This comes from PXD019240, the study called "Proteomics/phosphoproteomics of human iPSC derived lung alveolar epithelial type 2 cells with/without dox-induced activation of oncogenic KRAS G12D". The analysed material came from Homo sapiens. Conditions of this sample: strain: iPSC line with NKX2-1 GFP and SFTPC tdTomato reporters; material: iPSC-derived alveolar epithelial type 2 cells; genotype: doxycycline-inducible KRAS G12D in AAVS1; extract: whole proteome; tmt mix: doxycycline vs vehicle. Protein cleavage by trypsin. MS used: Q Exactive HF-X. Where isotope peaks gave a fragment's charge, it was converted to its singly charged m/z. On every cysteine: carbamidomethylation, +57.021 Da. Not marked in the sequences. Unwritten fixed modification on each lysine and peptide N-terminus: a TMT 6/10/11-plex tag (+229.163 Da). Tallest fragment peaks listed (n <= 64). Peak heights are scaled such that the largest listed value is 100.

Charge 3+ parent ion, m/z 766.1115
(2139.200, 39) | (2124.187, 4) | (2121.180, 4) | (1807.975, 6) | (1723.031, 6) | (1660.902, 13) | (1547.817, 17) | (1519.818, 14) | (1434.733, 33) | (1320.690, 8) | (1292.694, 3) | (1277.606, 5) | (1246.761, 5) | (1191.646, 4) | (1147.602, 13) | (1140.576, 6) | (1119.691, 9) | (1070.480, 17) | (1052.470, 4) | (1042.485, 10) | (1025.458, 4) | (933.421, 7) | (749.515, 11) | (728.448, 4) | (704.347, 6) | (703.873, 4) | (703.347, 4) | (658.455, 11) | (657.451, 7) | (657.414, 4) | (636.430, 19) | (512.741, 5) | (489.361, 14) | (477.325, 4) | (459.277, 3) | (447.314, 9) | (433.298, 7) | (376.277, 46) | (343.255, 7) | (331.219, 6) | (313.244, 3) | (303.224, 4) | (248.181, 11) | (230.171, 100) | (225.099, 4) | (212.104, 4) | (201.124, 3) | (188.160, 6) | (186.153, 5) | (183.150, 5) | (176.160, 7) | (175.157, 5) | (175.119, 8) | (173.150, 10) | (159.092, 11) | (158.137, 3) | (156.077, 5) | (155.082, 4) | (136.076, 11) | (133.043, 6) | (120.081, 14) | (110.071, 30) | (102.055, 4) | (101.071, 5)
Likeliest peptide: TQDEMKENIIFLK
Confidence: 0.99
Runners-up: none found
Mods: only the fixed ones | Chemical formula: C95[13C]12H177N20[15N]3O29S | Mass error: +0.4 ppm | Explained intensity: 50% | Bond coverage: 11 of 12 | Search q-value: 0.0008 | Protein: Protein mono-ADP-ribosyltransferase PARP9 (PARP9, Q8IXQ6) | Measured neutral mass: 2295.313 Da | Residues the ladder does not order: M5-K6
Labelled peaks:
101.071 imm(Q)
102.055 imm(E)
120.081 imm(F)
230.171 whole tag
303.224 a1
331.219 b1
376.277 y1
459.277 b2
489.361 y2
636.430 y3
703.347 b4
749.515 y4
1191.646 b6
1292.694 a7
1320.690 b7
1434.733 b8
1519.818 a9
1547.817 b9
1660.902 b10
1723.031 y10
1807.975 b11